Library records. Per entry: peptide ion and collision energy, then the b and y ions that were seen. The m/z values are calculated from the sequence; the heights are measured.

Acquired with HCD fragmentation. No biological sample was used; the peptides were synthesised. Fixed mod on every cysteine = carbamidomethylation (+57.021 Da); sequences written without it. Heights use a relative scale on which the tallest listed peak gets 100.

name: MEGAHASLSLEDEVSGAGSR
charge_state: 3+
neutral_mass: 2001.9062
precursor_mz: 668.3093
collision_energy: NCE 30
mz_values: [175.119, 261.090, 262.151, 317.169, 319.172, 390.210, 442.700, 447.231, 499.242, 526.208, 534.263, 563.763, 597.245, 621.277, 633.331, 684.277, 685.798, 735.332, 762.374, 797.361, 877.401, 884.393, 997.477, 1006.444, 1126.520, 1241.547, 1370.589]
intensity_values: [4, 4, 1, 1, 9, 6, 4, 38, 3, 4, 100, 4, 8, 19, 35, 5, 7, 2, 14, 11, 29, 22, 9, 12, 11, 10, 12]
assignment: ["y1", "b2", "y2", "y7++", "y3", "y4", "b9++", "y5", "b10++", "b5", "y6", "b11++", "b6", "b12++", "y7", "b7", "b13++", "b14++", "y8", "b8", "y9", "b9", "b10", "y10", "b11", "b12", "b13"]

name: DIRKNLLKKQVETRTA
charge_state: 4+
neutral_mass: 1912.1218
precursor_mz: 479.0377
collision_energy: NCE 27
mz_values: [191.103, 229.118, 314.182, 338.685, 370.577, 370.724, 402.714, 413.263, 427.266, 429.598, 446.286, 448.251, 466.762, 467.612, 489.300, 513.314, 530.809, 555.361, 562.344, 577.294, 587.351, 600.039, 619.391, 627.357, 643.893, 676.362, 700.915, 804.421]
intensity_values: [6, 9, 23, 10, 8, 38, 6, 69, 14, 19, 100, 79, 19, 31, 50, 30, 71, 21, 70, 80, 92, 9, 21, 8, 34, 31, 10, 10]
assignment: ["y2", "b2", "b5++", "y6++", "b9+++", "b6++", "y7++", "b10+++", "b7++", "y11+++", "b11+++", "y4", "y8++", "y12+++", "b12+++", "b4", "y9++", "b9++", "y14+++", "y5", "y10++", "y15+++", "b10++", "b5", "y11++", "y6", "y12++", "y7"]

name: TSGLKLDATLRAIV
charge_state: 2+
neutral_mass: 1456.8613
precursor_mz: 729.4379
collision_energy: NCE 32
mz_values: [118.086, 189.087, 231.170, 246.108, 359.193, 458.309, 487.287, 550.345, 571.393, 578.838, 600.372, 606.887, 614.356, 635.398, 670.898, 672.440, 678.914, 715.398, 743.477, 786.436, 858.504, 971.588, 1000.567, 1099.683, 1227.706]
intensity_values: [5, 9, 2, 38, 19, 7, 6, 30, 6, 16, 25, 5, 22, 15, 29, 12, 12, 12, 46, 3, 76, 100, 3, 39, 2]
assignment: ["y1", "b2", "y2", "b3", "b4", "y4", "b5", "y10++", "y5", "b11++", "b6", "y11++", "b12++", "y12++", "b13++", "y6", "y13++", "b7", "y7", "b8", "y8", "y9", "b10", "y10", "b12"]